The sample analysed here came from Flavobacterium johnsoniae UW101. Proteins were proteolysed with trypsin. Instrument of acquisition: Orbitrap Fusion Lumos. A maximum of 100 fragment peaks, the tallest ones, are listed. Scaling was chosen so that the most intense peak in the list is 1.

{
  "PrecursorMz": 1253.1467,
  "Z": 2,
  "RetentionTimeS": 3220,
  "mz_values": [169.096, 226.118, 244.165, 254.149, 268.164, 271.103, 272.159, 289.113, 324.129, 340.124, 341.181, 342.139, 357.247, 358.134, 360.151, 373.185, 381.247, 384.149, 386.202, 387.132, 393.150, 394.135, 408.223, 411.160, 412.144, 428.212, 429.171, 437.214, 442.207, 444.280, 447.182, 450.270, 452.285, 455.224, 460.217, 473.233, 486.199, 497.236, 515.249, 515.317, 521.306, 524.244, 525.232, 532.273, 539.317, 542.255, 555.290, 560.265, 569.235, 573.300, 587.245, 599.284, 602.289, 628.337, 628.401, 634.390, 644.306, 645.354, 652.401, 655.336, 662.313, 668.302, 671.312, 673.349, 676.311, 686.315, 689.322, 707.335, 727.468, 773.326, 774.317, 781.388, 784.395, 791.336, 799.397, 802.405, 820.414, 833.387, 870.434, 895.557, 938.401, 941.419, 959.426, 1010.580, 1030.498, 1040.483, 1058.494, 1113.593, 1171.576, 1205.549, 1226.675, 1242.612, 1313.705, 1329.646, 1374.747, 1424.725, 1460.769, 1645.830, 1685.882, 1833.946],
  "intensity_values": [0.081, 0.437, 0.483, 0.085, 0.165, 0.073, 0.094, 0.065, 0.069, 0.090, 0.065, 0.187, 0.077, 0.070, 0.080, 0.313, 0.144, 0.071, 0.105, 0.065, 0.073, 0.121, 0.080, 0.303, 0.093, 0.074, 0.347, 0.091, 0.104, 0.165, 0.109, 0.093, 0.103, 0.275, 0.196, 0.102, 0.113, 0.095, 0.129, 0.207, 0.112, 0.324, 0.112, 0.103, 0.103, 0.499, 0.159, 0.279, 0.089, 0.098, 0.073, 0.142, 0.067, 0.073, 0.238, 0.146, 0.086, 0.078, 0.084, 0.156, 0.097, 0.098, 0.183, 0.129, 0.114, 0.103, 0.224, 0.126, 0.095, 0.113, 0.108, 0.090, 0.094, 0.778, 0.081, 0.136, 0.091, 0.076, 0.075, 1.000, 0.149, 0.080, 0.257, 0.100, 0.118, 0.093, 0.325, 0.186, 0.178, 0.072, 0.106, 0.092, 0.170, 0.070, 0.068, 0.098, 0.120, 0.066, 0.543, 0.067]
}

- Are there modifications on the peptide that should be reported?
  No, nothing to report.

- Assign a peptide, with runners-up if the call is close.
  LSSGGSALFPQFSICDPAVIASLPK
Chance of being right: 0.95
Not ruled out: nothing close

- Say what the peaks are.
  244.165 y2
254.149 internal-SAL-18
268.164 internal-PAV
272.159 internal-SAL
289.113 internal-SSGG
357.247 y3
373.185 internal-FPQ
381.247 internal-PAVI
387.132 internal-CDPA
444.280 y4
452.285 internal-PAVIA
460.217 internal-PQFS
515.317 y5
532.273 a7
539.317 internal-PAVIAS
542.255 b7-18
560.265 b7
573.300 internal-PQFSI
628.401 y6
645.354 a8
655.336 b8-18
673.349 b8
676.311 internal-PQFSIC
727.468 y7
802.405 b9-18
820.414 b9
895.557 y9
1010.580 y10
1113.593 y11
1226.675 y12
1313.705 y13
1460.769 y14
1685.882 y16

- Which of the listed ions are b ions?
  b7, b8 and b9.

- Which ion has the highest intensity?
  Peak m/z 895.557 -> y9: the last 9 residues (PAVIASLPK), charge 1+.

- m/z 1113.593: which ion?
  The ion y11 gives the peak at m/z 1113.593; it corresponds to the last 11 residues (CDPAVIASLPK), charge 1+.